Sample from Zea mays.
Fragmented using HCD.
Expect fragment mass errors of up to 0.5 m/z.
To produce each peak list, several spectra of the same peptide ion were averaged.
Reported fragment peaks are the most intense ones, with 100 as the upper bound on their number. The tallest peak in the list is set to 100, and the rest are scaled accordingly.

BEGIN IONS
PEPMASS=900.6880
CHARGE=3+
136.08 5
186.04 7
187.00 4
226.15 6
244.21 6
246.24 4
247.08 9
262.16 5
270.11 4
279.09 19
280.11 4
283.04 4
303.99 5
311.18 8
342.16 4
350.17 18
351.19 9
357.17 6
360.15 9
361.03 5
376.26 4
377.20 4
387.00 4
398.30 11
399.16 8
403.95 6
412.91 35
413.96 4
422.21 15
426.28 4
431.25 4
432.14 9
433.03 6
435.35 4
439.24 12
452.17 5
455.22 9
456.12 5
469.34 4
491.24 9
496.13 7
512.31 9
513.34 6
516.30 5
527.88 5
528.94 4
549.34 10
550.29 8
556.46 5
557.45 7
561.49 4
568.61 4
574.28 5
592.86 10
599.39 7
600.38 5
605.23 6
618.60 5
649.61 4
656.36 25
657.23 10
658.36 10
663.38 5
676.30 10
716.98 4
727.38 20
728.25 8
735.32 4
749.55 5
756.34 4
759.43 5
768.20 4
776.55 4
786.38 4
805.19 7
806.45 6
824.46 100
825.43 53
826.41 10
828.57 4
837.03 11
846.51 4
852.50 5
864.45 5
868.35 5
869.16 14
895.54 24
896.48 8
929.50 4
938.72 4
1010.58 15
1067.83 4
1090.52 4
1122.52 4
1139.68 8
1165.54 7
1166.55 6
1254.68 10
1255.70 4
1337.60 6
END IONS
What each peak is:
ion	m/z
imm. Y	136.08
y2-18	226.15
y2	244.21
b2	311.18
y4	398.30
y10(2+)	412.91
b3-18	422.21
y5	455.22
y6	512.31
y7	599.39
y8	656.36
y8+i	657.23
y9	727.38
y9+i	728.25
y10-18	806.45
y10	824.46
y10+i	825.43
b17-18(2+)	837.03
y11	895.54
y11+i	896.48
y12	1010.58
y13	1139.68
y14	1254.68
y14+i	1255.70
What it could be:
#1 M(+15.99)YQ(+0.98)GAGEDMGGAGGM(+15.99)DEDAPAGSGGPGPK (tentative, 60%)
#2 M(+15.99)YQ(+0.98)GAGEDM(+15.99)GGAGGMDEDAPAGSGGPGPK (tentative, 40%)